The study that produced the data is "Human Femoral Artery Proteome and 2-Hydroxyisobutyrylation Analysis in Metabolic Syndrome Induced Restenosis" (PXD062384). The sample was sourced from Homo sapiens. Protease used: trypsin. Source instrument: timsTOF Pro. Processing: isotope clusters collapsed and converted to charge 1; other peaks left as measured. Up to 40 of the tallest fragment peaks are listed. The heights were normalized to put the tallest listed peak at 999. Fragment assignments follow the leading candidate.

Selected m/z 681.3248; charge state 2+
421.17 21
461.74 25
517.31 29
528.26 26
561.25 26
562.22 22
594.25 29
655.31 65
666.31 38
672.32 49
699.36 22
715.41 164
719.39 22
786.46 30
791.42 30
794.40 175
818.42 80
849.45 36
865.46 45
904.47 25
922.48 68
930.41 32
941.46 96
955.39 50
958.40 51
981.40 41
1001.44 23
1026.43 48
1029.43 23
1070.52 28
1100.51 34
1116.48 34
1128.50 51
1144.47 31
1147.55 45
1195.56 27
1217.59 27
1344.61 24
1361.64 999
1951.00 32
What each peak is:
  794.40 y8
  941.46 y9
  1070.52 y10
  1217.59 y11
  421.17 b4
  958.40 b9
  1029.43 b10
  1128.50 b11
  672.32 p-H2O 2+
  1361.64 p
Match: GSFEFPVGDAVSK + a sodium ion in place of a proton (+21.982 Da) (site open)
Match confidence: 0.90